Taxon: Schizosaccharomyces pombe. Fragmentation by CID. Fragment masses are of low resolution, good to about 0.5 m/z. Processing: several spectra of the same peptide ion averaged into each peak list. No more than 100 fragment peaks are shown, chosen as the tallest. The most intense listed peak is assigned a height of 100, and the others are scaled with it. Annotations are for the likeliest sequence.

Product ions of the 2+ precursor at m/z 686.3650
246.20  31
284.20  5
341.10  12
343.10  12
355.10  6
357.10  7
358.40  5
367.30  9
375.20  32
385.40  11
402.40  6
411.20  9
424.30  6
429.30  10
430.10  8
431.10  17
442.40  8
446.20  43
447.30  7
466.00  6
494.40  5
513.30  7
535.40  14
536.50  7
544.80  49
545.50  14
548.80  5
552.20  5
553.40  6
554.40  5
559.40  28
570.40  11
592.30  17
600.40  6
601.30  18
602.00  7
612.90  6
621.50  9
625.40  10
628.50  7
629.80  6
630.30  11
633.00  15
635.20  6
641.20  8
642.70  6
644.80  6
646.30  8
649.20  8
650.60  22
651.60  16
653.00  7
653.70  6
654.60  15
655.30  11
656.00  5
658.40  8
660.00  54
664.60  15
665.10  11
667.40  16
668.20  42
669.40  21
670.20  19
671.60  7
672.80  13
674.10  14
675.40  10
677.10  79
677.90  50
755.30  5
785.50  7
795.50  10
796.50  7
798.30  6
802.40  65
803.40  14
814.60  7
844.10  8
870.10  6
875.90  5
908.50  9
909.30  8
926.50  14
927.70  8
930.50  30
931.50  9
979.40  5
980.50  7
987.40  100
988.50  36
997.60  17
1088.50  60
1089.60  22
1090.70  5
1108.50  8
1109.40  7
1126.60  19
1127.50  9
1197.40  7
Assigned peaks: y_9 987.40, prec-H2O^2 677.10, y_7 802.40, y_10 1088.50, y_10^2 544.80, y_4 446.20, y_9 isotope 988.50, y_3 375.20, y_2 246.20, y_8 930.50, y_5 559.40, y_10 isotope 1089.60, b_11 1126.60, y_11^2 601.30, b_10 997.60, b_7-H2O 667.40, b_9 926.50, y_7 isotope 803.40, b_4 385.40, b_6 570.40, b_8-H2O 795.50, b_4-H2O 367.30, y_8 isotope 931.50, b_11 isotope 1127.50, b_9-H2O 908.50, b_11-H2O 1108.50, b_5 442.40, b_11-H2O isotope 1109.40, y_4 isotope 447.30, b_10-NH3 980.50, y_12^2 629.80, b_5-H2O 424.30, b_6-NH3 553.40, y_9^2 494.40, b_3 284.20
Rank 1: LGITGQDQIAEAR
Estimated probability: 0.99
Modified residues: none | Elemental formula: C57H98N18O21 | Monoisotopic mass: 1370.7154 Da | Share of listed intensity explained: 53% | Organism: Schizosaccharomyces pombe